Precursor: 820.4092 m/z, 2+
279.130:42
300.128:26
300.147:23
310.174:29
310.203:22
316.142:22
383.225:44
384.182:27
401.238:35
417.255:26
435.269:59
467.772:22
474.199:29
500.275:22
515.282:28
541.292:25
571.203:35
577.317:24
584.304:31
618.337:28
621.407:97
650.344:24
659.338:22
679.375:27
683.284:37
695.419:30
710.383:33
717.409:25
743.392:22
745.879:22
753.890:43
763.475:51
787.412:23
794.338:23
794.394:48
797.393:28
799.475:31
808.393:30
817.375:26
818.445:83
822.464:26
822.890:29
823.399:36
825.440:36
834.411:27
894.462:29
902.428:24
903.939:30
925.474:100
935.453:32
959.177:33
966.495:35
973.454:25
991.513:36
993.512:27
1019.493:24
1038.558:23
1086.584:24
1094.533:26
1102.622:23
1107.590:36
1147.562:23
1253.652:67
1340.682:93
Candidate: NGQSQSLDDFLFLR [probable, 90%]
PTMs: none | Chemical formula: C72H110N20O24 | Calculated mass: 1638.8002 Da | Matched intensity: 20% | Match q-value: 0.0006
Fragment ions: 300.128 is b3, 435.269 is y3, 695.419 is y5, 925.474 is y7, 1038.558 is y8, 1107.590 is y9-H2O, 1253.652 is y10, 1340.682 is y11

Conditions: Sample source (organism): Arabidopsis thaliana. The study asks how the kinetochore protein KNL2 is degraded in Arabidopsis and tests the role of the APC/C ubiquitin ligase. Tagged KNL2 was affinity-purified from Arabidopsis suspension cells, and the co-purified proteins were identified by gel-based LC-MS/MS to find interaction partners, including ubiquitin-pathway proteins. Conditions of this sample: extract: IgG bead affinity purification, in-gel tryptic digest. Enzyme: trypsin. MS instrument: maXis.